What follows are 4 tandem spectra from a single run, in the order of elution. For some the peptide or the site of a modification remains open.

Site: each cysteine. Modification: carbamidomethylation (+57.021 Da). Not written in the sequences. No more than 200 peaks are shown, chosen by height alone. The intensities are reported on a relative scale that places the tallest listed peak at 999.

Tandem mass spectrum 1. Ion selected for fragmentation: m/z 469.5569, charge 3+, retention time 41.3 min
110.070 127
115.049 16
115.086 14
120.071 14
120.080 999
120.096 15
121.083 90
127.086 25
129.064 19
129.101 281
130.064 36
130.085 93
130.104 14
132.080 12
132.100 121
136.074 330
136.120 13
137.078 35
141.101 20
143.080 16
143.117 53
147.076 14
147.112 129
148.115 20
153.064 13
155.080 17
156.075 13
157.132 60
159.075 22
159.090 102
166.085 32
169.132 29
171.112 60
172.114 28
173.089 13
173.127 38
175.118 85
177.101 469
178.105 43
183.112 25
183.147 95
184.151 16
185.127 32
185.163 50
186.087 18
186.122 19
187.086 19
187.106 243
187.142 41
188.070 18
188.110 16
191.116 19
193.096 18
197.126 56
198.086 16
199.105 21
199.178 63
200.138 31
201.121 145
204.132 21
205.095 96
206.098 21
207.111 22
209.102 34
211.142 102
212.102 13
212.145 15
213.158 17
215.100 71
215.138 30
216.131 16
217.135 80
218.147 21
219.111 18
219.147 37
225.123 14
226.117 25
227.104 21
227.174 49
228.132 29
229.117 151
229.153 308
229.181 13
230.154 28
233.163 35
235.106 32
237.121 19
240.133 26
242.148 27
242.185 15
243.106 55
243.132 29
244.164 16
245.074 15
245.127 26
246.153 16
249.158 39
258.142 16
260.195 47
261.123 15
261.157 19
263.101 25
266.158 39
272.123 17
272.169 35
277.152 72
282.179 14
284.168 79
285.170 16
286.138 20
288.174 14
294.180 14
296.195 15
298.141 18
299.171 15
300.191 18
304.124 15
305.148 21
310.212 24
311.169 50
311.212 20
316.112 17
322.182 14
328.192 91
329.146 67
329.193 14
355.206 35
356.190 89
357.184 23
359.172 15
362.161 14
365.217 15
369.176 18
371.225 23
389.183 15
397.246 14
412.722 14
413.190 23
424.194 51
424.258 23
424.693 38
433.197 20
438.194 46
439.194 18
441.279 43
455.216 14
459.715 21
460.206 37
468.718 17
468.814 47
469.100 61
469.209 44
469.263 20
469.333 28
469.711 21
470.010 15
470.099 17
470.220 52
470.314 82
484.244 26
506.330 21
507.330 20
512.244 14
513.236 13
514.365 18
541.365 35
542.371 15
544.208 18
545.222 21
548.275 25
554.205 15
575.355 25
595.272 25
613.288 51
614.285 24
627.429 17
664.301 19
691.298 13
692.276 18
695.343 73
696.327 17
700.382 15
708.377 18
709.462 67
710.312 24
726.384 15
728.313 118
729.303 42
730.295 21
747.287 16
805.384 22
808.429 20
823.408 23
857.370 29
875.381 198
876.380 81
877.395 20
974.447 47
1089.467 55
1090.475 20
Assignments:
| m/z | ion |
|---|---|
| 110.070 | Imm-H |
| 120.080 | Imm-F |
| 121.083 | Imm-F isotope |
| 129.101 | y1-18 |
| 130.085 | y1-17 |
| 130.104 | y1-18 isotope |
| 147.112 | y1 |
| 148.115 | y1 isotope |
| 177.101 | a2 |
| 178.105 | a2 isotope |
| 187.086 | b2-18 |
| 205.095 | b2 |
| 206.098 | b2 isotope |
| 266.158 | y2-18 |
| 284.168 | y2 |
| 285.170 | y2 isotope |
| 298.141 | y5-18^2 |
| 355.206 | y3 |
| 438.194 | y7^2 |
| 484.244 | y4 |
| 595.272 | y5-18 |
| 613.288 | y5 |
| 710.312 | y6-18 |
| 728.313 | y6 |
| 857.370 | y7-18 |
| 875.381 | y7 |
| 876.380 | y7 isotope |
| 974.447 | y8 |
| 1089.467 | y9 |
| 1090.475 | y9 isotope |
Possible identities:
  GFIDVFDEEAHK (confidence 0.99)
PTMs: none | Elemental formula: C64H91N15O21 | Calculated monoisotopic mass: 1405.6514 Da

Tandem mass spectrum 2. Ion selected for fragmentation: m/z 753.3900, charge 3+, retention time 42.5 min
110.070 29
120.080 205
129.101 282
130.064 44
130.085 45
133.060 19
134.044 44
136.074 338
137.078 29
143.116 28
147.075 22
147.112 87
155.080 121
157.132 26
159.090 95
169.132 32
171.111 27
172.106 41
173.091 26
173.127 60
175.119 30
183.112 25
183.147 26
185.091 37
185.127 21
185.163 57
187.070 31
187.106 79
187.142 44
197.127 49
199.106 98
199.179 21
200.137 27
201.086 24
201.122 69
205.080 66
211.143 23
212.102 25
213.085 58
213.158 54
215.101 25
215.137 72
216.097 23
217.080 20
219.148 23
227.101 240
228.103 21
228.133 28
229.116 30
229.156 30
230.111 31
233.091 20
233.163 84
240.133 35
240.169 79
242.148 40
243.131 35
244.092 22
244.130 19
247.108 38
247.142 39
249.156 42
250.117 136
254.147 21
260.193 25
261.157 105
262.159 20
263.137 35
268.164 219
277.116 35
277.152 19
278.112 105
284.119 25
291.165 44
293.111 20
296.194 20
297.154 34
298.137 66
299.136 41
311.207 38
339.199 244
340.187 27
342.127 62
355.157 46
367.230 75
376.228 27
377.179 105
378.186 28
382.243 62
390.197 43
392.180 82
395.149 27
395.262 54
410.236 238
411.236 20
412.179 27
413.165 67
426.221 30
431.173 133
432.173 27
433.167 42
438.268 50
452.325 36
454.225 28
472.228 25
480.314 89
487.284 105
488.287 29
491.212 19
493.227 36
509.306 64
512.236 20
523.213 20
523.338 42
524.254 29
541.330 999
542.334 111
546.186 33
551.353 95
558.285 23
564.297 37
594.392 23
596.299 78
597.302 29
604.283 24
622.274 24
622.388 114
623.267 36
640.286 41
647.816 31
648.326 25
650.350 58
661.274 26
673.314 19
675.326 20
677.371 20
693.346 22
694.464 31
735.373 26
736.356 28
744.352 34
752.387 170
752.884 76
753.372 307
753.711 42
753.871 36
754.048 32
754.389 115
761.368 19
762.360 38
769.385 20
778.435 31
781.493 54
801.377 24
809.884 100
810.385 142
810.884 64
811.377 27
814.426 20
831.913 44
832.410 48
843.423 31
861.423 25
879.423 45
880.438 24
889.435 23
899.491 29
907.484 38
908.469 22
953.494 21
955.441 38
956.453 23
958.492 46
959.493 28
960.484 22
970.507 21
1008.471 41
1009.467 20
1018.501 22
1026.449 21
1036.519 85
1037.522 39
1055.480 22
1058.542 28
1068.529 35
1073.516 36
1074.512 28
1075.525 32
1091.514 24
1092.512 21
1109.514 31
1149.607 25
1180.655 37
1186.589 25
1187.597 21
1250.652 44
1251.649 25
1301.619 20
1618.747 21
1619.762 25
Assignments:
| m/z | ion |
|---|---|
| 129.101 | y1-18 |
| 130.085 | y1-17 |
| 136.074 | Imm-Y |
| 137.078 | Imm-Y isotope |
| 147.112 | y1 |
| 159.090 | Imm-W |
| 187.106 | y4-17^2 |
| 197.127 | a2 |
| 291.165 | y3 |
| 487.284 | y5 |
| 488.287 | y5 isotope |
| 596.299 | b5 |
| 597.302 | b5 isotope |
| 650.350 | y6 |
| 693.346 | b6 |
| 753.372 | precursor^3 |
| 753.711 | precursor^3 isotope |
| 754.048 | precursor^3 2nd isotope |
| 778.435 | y7 |
| 831.913 | y14^2 |
| 832.410 | y14^2 isotope |
| 861.423 | b7-18 |
| 879.423 | b7 |
| 880.438 | y15-18^2 |
| 889.435 | y15^2 |
| 907.484 | y8 |
| 1008.471 | b8 |
| 1009.467 | b8 isotope |
| 1018.501 | y9-18 |
| 1036.519 | y9 |
| 1037.522 | y9 isotope |
| 1091.514 | b9-18 |
| 1092.512 | b9-18 isotope |
| 1109.514 | b9 |
| 1149.607 | y10 |
| 1250.652 | y11 |
| 1251.649 | y11 isotope |
Possible identities:
  (pyro)-QLKQDPWETIEEKYPVGSK (confidence 0.90)
PTMs: cyclisation to pyroglutamate on the N-terminus | Elemental formula: C103H156N24O33 | Calculated monoisotopic mass: 2257.1267 Da

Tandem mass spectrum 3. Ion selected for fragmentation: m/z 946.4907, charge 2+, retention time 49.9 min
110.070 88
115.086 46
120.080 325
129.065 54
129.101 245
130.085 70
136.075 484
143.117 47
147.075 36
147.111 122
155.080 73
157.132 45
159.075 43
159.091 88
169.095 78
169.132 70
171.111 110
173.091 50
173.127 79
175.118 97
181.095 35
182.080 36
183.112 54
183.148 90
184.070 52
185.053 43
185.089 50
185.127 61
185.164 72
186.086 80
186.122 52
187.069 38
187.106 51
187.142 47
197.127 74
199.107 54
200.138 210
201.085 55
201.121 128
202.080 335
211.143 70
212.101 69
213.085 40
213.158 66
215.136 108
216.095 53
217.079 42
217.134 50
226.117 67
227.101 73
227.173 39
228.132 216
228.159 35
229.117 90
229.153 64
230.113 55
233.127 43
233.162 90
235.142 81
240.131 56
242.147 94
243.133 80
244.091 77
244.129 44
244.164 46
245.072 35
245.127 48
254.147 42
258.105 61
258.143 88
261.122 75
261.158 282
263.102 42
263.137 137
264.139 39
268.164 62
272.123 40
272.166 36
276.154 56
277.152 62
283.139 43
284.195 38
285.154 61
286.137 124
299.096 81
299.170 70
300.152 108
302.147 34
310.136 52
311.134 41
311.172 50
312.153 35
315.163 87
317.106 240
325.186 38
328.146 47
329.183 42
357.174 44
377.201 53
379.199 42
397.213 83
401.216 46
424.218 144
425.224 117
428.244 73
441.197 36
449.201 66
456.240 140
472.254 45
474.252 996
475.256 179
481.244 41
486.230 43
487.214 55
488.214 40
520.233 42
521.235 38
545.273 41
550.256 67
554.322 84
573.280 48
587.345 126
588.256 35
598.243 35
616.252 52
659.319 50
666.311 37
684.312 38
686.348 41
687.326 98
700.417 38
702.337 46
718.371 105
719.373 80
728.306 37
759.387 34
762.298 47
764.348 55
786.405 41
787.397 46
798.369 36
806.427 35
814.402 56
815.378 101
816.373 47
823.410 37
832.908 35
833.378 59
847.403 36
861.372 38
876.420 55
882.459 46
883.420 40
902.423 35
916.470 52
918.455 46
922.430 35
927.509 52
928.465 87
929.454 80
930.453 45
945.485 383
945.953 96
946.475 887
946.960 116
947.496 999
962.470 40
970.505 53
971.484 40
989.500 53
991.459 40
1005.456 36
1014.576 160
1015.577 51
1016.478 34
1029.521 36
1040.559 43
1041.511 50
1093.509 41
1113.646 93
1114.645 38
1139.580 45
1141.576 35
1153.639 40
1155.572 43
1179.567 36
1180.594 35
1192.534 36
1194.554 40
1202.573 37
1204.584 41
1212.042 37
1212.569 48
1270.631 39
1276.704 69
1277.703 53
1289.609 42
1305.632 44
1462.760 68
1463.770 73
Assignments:
| m/z | ion |
|---|---|
| 129.101 | y1-18 |
| 130.085 | y1-17 |
| 136.075 | Imm-Y |
| 147.111 | y1 |
| 184.070 | b2-18 |
| 185.053 | b2-17 |
| 202.080 | b2 |
| 258.143 | y2-18 |
| 276.154 | y2 |
| 286.137 | internal DLG |
| 299.096 | b3-18 |
| 300.152 | internal LGE |
| 310.136 | internal PTE-18 |
| 315.163 | internal VSQ |
| 317.106 | b3 |
| 328.146 | internal PTE |
| 377.201 | y3 |
| 428.244 | internal SQVL |
| 449.201 | internal GEYV |
| 456.240 | y4-18 |
| 474.252 | y4 |
| 475.256 | y4 isotope |
| 487.214 | b5 |
| 588.256 | a6 |
| 598.243 | b6-18 |
| 616.252 | b6 |
| 700.417 | y6 |
| 946.475 | precursor^2 |
| 1014.576 | y9 |
| 1015.577 | y9 isotope |
| 1113.646 | y10 |
| 1114.645 | y10 isotope |
| 1192.534 | b11 |
| 1276.704 | y11 |
| 1277.703 | y11 isotope |
| 1305.632 | b12 |
| 1462.760 | y13 |
| 1463.770 | y13 isotope |
Possible identities:
  NSDLGEYVSQVLIPTEK (confidence 0.99)
PTMs: none | Elemental formula: C83H134N20O30 | Calculated monoisotopic mass: 1890.9575 Da

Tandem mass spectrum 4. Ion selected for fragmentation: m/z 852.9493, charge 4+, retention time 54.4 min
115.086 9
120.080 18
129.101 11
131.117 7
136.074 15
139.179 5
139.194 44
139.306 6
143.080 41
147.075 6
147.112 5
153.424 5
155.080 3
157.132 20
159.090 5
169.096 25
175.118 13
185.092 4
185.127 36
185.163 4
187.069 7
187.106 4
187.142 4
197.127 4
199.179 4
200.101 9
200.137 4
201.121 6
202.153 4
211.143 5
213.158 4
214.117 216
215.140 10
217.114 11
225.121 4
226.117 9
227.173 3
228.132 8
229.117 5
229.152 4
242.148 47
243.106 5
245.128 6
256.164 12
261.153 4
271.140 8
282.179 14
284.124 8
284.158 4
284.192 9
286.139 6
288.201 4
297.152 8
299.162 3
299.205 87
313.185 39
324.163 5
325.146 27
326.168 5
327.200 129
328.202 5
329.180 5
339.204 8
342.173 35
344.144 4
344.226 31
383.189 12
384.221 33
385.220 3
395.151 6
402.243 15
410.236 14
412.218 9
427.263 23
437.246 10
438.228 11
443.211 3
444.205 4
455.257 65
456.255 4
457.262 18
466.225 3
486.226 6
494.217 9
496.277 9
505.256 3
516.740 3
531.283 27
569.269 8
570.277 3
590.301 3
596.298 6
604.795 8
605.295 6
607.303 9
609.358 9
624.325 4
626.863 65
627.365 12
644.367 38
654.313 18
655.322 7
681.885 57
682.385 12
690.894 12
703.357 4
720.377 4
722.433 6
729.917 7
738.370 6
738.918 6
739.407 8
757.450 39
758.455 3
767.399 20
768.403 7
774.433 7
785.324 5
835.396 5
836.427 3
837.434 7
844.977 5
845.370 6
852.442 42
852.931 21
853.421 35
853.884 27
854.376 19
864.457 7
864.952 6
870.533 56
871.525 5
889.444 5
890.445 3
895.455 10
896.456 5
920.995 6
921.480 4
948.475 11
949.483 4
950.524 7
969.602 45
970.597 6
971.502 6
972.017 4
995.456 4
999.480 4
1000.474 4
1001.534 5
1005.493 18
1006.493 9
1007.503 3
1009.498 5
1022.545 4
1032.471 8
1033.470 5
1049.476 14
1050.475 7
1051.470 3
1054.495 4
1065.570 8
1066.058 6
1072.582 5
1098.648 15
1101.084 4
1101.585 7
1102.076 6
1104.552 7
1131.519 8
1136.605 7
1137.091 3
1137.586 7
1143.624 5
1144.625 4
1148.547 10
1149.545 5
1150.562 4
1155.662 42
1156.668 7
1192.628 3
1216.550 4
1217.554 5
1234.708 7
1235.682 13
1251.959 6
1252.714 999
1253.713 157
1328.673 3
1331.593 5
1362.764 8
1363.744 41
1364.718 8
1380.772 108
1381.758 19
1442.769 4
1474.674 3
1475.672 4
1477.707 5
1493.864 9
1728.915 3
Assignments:
| m/z | ion |
|---|---|
| 129.101 | y1-18 |
| 147.112 | y1 |
| 261.153 | y2 |
| 486.226 | b4 |
| 505.256 | b9^2 |
| 596.298 | b11-17^2 |
| 604.795 | b11^2 |
| 605.295 | b11^2 isotope |
| 654.313 | b6 |
| 655.322 | b6 isotope |
| 739.407 | a7 |
| 767.399 | b7 |
| 768.403 | b7 isotope |
| 864.457 | y16^2 |
| 864.952 | y16^2 isotope |
| 895.455 | b8 |
| 896.456 | b8 isotope |
| 920.995 | y17^2 |
| 1009.498 | b9 |
| 1065.570 | y20^2 |
| 1072.582 | y9 |
| 1101.084 | y21^2 |
| 1101.585 | y21^2 isotope |
| 1136.605 | y22^2 |
| 1137.586 | b10 |
| 1143.624 | y10 |
| 1144.625 | y10 isotope |
| 1442.769 | y13 |
Possible identities:
  REEAPAIQNQAASTTLGDIDALAALKEQLENK (confidence 0.60)
  other (confidence 0.40)

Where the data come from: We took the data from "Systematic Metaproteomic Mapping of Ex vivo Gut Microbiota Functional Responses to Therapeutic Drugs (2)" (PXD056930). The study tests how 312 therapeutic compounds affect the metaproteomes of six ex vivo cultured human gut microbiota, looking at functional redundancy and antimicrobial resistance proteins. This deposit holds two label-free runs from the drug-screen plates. Experimental condition: organism: human gut metagenome; material: feces (ex vivo cultured gut microbiota). Protease used: trypsin. MS/MS on Orbitrap Exploris 480, fragmentation by HCD.